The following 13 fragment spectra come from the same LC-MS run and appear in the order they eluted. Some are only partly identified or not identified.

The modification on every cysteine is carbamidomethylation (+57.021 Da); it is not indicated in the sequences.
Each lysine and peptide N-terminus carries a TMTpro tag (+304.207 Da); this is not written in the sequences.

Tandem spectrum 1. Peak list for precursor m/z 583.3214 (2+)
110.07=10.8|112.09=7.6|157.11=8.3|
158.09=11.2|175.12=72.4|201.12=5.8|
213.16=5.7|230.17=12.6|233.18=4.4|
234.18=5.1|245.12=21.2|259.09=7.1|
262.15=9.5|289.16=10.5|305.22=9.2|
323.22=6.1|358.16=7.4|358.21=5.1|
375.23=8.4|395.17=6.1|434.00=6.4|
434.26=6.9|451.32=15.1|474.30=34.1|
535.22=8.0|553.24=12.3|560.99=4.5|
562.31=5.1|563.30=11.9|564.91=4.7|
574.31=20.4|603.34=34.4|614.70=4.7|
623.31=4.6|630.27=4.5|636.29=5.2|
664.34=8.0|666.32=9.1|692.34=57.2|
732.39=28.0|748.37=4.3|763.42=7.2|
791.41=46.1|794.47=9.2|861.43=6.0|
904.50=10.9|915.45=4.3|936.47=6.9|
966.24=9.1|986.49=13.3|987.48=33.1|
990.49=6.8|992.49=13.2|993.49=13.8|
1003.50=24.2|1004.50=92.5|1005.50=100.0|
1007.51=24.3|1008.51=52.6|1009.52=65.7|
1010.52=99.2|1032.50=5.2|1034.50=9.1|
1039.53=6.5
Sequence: no peptide assigned

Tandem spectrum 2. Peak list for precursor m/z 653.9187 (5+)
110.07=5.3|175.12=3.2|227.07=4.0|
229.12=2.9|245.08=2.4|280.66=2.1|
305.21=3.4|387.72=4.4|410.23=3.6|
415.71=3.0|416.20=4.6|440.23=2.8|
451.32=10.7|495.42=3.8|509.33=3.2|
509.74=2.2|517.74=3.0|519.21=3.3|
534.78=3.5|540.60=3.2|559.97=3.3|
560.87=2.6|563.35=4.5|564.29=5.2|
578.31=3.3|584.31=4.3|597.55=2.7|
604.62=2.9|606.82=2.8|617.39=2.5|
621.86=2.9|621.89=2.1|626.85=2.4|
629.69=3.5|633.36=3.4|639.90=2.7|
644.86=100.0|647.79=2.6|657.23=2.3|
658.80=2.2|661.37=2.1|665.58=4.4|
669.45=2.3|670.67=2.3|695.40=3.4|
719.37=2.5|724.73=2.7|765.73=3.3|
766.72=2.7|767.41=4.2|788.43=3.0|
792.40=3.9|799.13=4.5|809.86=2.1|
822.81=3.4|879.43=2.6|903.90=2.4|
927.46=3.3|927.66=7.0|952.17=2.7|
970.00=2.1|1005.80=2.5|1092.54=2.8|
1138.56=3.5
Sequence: unidentified

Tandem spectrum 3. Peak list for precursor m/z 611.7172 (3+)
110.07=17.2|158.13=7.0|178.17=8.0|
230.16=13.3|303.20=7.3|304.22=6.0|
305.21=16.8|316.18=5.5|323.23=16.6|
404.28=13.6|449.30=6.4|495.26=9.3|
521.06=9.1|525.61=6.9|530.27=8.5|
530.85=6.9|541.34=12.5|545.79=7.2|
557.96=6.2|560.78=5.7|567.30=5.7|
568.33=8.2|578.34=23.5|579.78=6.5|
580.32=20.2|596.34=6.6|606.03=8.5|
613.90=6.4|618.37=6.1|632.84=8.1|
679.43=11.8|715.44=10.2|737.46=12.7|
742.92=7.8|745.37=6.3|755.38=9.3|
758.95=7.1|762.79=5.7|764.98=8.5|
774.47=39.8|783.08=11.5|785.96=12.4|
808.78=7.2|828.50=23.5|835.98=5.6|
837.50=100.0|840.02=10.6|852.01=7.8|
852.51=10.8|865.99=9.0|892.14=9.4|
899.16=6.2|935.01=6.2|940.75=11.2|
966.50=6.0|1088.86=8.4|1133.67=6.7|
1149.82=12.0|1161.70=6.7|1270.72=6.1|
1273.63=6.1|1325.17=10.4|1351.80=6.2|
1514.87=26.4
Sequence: unassigned

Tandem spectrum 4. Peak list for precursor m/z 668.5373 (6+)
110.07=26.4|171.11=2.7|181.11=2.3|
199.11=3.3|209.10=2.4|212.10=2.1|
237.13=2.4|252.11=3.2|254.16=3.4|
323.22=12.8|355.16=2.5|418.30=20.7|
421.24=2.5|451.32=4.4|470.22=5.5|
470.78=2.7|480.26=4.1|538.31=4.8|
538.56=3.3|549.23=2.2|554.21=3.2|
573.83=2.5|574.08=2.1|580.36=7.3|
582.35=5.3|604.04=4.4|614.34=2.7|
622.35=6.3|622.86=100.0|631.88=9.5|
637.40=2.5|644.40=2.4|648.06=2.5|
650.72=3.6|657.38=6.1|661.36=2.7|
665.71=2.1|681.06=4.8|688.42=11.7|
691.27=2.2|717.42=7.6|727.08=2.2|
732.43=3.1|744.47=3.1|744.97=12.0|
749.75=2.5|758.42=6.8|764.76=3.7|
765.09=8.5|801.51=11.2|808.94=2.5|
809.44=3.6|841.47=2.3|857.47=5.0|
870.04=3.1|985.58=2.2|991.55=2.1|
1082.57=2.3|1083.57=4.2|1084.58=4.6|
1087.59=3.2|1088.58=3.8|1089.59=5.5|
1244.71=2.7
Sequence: not identified

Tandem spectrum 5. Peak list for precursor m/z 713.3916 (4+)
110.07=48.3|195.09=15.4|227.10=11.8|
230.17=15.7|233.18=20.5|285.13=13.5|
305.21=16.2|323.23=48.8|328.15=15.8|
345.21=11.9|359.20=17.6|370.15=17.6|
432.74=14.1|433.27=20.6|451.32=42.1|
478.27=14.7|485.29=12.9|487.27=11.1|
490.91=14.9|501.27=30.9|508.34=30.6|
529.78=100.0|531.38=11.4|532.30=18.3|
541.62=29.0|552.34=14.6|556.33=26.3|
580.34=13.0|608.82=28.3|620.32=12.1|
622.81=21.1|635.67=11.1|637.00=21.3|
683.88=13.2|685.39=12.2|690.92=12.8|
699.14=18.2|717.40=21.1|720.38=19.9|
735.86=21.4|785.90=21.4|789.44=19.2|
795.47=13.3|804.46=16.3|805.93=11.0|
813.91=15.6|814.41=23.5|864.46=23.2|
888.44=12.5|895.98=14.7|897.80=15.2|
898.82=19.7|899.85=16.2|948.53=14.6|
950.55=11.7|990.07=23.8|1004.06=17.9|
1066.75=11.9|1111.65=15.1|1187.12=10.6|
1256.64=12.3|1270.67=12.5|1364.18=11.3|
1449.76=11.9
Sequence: none found

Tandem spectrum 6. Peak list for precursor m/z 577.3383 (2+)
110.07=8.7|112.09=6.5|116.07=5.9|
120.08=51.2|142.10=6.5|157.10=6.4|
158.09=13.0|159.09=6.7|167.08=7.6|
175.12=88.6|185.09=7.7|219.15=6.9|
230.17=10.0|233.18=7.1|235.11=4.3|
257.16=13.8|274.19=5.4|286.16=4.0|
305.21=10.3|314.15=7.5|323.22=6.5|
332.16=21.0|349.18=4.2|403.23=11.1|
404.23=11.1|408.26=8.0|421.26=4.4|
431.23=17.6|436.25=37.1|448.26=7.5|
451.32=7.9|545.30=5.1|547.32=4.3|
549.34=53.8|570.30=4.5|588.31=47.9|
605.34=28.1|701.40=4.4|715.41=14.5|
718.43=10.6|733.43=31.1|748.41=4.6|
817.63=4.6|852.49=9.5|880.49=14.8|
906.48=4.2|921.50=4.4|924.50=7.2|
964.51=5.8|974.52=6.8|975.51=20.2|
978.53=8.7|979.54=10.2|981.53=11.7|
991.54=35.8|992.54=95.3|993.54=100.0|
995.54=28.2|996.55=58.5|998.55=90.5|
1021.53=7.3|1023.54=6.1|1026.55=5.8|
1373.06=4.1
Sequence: MLPSFVR
ID confidence: 65%
Marked peaks: 112.09 [imm. R-NH3]; 120.08 [imm. F]; 158.09 [y1-NH3]; 175.12 [y1]; 257.16 [y2-NH3]; 274.19 [y2]; 305.21 [tag ion]; 314.15 [internal-PSF-H2O]; 332.16 [internal-PSF]; 404.23 [y3-NH3]; 408.26 [a1]; 421.26 [y3]; 431.23 [internal-PSFV]; 436.25 [b1]; 549.34 [b2]; 588.31 [y5-NH3]; 605.34 [y5]; 701.40 [y6-NH3]; 715.41 [b4-H2O]; 718.43 [y6]; 733.43 [b4]; 852.49 [a5]; 880.49 [b5]

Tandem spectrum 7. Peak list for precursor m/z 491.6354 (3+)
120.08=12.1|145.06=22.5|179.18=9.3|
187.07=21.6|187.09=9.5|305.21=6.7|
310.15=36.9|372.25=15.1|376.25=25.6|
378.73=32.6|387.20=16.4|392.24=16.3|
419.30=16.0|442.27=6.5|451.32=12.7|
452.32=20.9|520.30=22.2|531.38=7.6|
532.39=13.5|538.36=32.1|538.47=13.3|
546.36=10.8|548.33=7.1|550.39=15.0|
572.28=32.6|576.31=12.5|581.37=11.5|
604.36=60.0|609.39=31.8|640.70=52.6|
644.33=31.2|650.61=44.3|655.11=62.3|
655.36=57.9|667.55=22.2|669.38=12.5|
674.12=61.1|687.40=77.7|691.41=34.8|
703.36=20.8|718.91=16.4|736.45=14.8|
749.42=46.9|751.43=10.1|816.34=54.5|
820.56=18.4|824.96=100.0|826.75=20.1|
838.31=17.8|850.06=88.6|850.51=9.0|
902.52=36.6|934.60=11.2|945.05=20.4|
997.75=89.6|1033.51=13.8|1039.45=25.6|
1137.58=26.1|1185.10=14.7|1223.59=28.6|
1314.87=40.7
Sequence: ALDFIASK
ID confidence: 80%
Marked peaks: 120.08 [imm. F]; 305.21 [tag ion]; 376.25 [b1]; 451.32 [y1]; 538.36 [y2]; 604.36 [b3]; 609.39 [y3]; 751.43 [b4]

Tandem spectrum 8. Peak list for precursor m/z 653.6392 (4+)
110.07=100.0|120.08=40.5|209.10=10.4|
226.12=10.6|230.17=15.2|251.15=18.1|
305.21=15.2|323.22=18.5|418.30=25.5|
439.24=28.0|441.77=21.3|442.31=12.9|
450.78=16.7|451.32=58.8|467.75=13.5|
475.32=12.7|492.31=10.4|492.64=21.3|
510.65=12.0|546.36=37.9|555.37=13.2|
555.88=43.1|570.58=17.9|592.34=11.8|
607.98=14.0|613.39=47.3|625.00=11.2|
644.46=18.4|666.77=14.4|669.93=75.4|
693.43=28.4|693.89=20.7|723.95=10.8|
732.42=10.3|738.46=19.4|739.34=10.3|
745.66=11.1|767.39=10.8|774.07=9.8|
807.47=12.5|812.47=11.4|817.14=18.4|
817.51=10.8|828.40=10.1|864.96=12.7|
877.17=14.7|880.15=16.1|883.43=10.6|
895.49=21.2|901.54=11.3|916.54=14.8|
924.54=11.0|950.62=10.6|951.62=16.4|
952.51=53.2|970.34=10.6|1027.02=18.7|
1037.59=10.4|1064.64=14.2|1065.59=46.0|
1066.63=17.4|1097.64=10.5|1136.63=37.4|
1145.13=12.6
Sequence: none found

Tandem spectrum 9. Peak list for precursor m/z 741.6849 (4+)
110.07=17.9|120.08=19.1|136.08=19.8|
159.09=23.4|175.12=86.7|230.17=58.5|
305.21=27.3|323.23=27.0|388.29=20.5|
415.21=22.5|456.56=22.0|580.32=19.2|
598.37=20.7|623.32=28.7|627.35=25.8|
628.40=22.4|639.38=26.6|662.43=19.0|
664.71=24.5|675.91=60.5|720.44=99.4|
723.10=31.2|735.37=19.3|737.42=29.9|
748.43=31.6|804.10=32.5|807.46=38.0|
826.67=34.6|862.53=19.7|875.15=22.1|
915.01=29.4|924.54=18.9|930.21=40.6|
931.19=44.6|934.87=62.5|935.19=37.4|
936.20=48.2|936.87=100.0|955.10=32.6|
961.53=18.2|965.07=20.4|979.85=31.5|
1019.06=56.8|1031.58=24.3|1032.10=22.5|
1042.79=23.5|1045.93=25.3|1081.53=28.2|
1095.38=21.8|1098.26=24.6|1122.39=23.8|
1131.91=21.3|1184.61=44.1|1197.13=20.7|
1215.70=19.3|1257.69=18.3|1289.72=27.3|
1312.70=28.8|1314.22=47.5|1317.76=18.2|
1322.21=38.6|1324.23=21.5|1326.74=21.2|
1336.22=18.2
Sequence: no peptide assigned

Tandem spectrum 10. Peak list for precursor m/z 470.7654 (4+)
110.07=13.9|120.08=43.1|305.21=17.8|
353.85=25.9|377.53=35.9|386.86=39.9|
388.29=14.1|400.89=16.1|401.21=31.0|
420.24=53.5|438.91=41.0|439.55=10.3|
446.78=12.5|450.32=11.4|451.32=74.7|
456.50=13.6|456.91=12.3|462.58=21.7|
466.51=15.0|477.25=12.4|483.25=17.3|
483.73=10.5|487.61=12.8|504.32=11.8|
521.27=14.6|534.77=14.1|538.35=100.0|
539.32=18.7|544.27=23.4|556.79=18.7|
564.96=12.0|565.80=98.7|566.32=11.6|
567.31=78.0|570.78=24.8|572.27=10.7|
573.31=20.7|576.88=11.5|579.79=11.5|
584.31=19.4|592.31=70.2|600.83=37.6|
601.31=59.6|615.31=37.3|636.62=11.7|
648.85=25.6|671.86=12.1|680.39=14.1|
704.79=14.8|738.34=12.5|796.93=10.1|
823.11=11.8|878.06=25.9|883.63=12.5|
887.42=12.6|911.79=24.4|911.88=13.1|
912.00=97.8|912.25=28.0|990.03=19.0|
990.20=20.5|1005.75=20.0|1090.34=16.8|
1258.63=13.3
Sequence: no reliable match

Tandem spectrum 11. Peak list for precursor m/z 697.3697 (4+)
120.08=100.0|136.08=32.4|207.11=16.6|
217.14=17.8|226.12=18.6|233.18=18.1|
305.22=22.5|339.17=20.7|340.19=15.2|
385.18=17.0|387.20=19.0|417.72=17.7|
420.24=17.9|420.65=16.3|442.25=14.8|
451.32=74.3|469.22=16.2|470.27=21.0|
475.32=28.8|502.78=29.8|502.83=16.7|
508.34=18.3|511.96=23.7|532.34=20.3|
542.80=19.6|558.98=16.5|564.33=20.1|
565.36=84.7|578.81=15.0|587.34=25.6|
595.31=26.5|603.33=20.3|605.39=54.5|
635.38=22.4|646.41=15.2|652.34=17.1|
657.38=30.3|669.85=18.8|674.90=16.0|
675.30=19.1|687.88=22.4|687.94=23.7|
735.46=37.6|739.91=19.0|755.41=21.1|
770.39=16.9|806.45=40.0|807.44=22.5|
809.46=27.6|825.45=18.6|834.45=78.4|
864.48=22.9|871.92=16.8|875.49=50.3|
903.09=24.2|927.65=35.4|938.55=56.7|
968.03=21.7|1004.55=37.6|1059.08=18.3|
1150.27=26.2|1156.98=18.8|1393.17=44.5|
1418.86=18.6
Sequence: GIGMGNIGPAGMGMEGIGFGINK
ID confidence: 90%
Marked peaks: 120.08 [imm. F]; 451.32 [y1]; 475.32 [b2]; 532.34 [b3]; 565.36 [y2]; 735.46 [y4]; 770.39 [y12-H2O^2+]; 806.45 [a6]; 834.45 [b6]; 1004.55 [b8]

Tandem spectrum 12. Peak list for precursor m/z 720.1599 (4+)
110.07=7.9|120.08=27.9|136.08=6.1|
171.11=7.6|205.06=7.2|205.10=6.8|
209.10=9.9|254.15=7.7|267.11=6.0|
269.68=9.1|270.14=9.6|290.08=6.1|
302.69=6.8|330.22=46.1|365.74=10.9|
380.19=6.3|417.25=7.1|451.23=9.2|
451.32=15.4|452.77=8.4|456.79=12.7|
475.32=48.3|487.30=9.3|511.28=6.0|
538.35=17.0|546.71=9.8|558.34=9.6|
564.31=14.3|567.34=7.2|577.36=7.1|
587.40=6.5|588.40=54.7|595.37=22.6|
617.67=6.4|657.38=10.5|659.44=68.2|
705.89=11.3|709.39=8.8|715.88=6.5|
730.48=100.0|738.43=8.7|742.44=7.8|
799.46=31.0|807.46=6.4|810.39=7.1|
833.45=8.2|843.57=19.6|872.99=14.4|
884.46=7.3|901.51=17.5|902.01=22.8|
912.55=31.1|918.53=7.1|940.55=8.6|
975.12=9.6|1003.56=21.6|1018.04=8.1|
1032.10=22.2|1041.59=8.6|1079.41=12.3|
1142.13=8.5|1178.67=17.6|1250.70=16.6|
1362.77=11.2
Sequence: unknown

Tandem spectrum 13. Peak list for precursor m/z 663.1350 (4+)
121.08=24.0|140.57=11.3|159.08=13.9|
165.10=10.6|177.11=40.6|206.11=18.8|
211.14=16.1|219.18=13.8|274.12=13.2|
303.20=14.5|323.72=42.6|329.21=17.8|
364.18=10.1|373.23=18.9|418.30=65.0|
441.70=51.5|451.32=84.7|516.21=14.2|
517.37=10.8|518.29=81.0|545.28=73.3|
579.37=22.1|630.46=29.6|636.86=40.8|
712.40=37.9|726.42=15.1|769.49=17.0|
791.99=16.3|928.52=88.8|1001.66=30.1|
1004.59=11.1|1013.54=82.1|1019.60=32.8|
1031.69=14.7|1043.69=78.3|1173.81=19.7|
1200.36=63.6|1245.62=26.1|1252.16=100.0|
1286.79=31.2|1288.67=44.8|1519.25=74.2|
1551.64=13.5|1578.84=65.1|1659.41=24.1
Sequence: unassigned

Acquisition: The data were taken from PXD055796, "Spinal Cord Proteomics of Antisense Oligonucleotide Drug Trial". The sample derives from Homo sapiens. Experimental condition: run type: fraction series; material: spinal cord tissue; extract: high-pH reversed-phase peptide fraction; fraction: 28. Proteins were proteolysed with trypsin. MS instrument: Orbitrap Astral | fragmentation: HCD.